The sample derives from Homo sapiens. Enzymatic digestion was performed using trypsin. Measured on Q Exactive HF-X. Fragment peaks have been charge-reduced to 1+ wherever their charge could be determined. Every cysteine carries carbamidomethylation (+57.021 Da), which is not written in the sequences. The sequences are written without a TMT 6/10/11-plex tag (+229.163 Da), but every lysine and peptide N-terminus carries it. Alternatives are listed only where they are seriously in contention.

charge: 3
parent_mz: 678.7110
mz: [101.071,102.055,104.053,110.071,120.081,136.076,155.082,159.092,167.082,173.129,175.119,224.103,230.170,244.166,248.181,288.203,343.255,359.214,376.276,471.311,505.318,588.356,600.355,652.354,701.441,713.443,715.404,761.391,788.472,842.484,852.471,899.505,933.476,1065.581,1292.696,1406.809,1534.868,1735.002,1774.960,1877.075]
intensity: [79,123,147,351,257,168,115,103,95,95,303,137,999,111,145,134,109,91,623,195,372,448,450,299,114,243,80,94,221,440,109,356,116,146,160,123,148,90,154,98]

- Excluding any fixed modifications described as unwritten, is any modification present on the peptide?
  Yes. What should be reported: oxidation on M12.

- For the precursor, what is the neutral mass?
  M = (m/z − 1.00728) × 3 = 2033.111 Da.

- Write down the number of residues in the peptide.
  14 amino acid residues.

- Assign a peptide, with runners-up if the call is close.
  LQEIEGPSVSIM[Oxidation]EK
Conf.: secure
Next best: none

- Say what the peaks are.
  immonium Q (101.071) | immonium E (102.055) | immonium M (104.053) | internal GP (155.082) | cleaved tag (230.170) | b1 (343.255) | y1 (376.276) | b2 (471.311) | y2 (505.318) | y3-CH4SO (588.356) | b3 (600.355) | y3 (652.354) | y4-CH4SO (701.441) | b4 (713.443) | y5-CH4SO (788.472) | b5 (842.484) | y5 (852.471) | b6 (899.505) | b8-H2O (1065.581)

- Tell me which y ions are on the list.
  y1, y2, y3 and y5.

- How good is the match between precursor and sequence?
  Referenced to the computed m/z of 678.7113, the error is -0.4 ppm.